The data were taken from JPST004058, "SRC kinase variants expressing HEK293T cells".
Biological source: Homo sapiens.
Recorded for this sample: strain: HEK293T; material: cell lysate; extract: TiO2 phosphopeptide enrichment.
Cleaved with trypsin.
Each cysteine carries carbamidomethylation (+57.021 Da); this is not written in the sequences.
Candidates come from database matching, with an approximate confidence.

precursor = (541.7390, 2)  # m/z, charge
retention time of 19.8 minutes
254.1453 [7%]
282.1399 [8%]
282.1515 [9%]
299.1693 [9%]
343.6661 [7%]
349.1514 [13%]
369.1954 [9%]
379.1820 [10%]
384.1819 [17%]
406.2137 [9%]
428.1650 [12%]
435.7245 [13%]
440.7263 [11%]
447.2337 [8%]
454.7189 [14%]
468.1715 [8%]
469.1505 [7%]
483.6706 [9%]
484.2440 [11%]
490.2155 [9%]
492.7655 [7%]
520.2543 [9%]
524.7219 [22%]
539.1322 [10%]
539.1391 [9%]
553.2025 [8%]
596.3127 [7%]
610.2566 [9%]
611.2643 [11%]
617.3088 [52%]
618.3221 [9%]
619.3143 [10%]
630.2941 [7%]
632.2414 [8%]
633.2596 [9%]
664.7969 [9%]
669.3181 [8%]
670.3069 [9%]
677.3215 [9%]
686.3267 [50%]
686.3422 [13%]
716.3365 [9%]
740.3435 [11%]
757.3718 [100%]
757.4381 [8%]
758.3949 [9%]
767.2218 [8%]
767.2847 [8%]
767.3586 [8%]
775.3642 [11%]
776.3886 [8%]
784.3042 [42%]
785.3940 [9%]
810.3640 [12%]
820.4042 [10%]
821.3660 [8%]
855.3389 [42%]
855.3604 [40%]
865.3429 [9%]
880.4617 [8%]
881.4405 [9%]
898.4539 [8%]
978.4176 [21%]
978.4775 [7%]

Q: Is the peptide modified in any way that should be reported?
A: Yes, this peptide has phosphorylation on S4.

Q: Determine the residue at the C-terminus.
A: K, lysine.

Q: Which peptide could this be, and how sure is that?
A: NLAS[+79.9663]PNCVK
Confidence: 0.99
Runners-up: none close

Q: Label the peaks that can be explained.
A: y7-H3PO4 (757.3718), y5 (617.3088), y6-H3PO4 (686.3267), y7 (855.3389), y6 (784.3042), y8-H3PO4²⁺ (435.7245), int. S[+79.9663]PNC (539.1322), y7-H3PO4²⁺ (379.1820), y3 (406.2137), y4 (520.2543), b3 (299.1693), b3-NH3 (282.1399), y6-NH3 (767.2847), y6-H3PO4²⁺ (343.6661)

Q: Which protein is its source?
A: E3 ubiquitin-protein ligase Praja-1 (PJA1, Q8NG27), residues 262 to 270.